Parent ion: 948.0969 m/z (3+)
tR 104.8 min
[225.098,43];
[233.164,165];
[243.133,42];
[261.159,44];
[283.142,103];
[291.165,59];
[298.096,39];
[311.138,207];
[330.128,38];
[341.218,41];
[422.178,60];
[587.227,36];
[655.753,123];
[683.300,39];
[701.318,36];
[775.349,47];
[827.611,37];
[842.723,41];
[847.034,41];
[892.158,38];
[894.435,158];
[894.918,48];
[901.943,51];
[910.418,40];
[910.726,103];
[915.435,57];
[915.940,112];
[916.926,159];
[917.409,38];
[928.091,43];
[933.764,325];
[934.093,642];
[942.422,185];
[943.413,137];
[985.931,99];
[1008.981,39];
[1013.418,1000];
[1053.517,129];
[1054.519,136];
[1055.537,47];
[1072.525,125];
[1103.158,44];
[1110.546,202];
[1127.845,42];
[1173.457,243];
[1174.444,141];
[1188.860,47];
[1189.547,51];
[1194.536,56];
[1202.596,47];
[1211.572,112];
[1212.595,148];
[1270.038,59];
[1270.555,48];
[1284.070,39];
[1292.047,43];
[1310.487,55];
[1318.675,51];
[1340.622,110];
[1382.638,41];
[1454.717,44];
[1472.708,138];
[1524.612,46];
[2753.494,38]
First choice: [Carbamyl]-IFSESHKTVFVVDHC[Carbamidomethyl]PYMAESC[Carbamidomethyl]R (prob. 90%)
Modified residues: carbamylation on the N-terminus, carbamidomethylation on C15 and carbamidomethylation on C22 | Formula: C123H184N34O38S3 | Bond coverage: 8 of 22 | Protein match: Integrator complex subunit 13 (INTS13, Q9NVM9) | Organism: Homo sapiens | Residues the ladder does not order: I1-F2, S3-K7, T8-V9, F10-V11, V12-D13, P16-E20, S21-R23
What each peak is: 422.18 y3+; 587.23 y9++; 655.75 y10++; 915.44 b15++; 915.94 b15++ isotope; 942.42 p-NH3+++; 985.93 y16++; 1013.42 y8+; 1054.52 b9-H2O+; 1072.53 b9+; 1173.46 y9+; 1202.60 b10-NH3+; 1270.04 y21++; 1310.49 y10+; 1318.68 b11+; 1524.61 y12+

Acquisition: Material from Homo sapiens was analysed. Conditions of this sample: strain: LoVo. Proteins were proteolysed with trypsin. The spectra were recorded with HCD fragmentation.